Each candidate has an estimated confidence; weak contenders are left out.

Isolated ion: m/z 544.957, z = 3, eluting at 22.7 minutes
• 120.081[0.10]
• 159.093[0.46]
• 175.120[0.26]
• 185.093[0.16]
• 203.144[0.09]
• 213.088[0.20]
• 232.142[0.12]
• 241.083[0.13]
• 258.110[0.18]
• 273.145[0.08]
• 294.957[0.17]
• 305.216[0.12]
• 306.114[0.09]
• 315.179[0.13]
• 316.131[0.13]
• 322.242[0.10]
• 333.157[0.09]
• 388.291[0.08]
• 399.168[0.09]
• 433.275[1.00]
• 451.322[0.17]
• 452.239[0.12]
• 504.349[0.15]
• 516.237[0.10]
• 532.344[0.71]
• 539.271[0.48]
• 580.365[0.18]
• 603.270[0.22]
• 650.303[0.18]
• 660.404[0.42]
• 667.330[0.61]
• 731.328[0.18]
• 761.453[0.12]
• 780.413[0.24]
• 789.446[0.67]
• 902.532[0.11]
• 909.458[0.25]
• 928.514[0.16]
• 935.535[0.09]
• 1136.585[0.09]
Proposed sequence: [+304.2071]-QVQEIQSHM[+15.9949]GR (0.99)
PTMs: a TMTpro tag on the N-terminus and oxidation on M9
Elemental formula: C61[13C]7H114N20[15N]2O22S
Theoretical neutral mass: 1631.8374 Da
Bond coverage: 9 of 10
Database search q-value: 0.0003
Protein match: Golgi SNAP receptor complex member 2 (Gosr2, O35166)
Residues: 11-21
Taxon: Mus musculus
Interpreted peaks:
• 120.081[0.10] "none"
• 159.093[0.46] "none"
• 175.120[0.26] "y1"
• 185.093[0.16] "none"
• 203.144[0.09] "none"
• 213.088[0.20] "none"
• 232.142[0.12] "y2"
• 241.083[0.13] "none"
• 258.110[0.18] "int(QE)"
• 273.145[0.08] "none"
• 294.957[0.17] "none"
• 305.216[0.12] "tag ion"
• 306.114[0.09] "none"
• 315.179[0.13] "y3-CH4SO"
• 316.131[0.13] "none"
• 322.242[0.10] "none"
• 333.157[0.09] "none"
• 388.291[0.08] "none"
• 399.168[0.09] "none"
• 433.275[1.00] "b1"
• 451.322[0.17] "none"
• 452.239[0.12] "y4-CH4SO"
• 504.349[0.15] "a2"
• 516.237[0.10] "y4"
• 532.344[0.71] "b2"
• 539.271[0.48] "y5-CH4SO"
• 580.365[0.18] "none"
• 603.270[0.22] "y5"
• 650.303[0.18] "none"
• 660.404[0.42] "b3"
• 667.330[0.61] "y6-CH4SO"
• 731.328[0.18] "y6"
• 761.453[0.12] "a4"
• 780.413[0.24] "y7-CH4SO"
• 789.446[0.67] "b4"
• 902.532[0.11] "b5"
• 909.458[0.25] "y8-CH4SO"
• 928.514[0.16] "none"
• 935.535[0.09] "none"
• 1136.585[0.09] "y10-CH4SO"

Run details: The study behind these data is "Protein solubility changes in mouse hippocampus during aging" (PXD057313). organism=Mus musculus. Conditions of this sample: run type: fraction series; material: hippocampus; fraction: 27. Enzyme used for proteolysis: trypsin. Data were collected with HCD fragmentation on Orbitrap Exploris 480.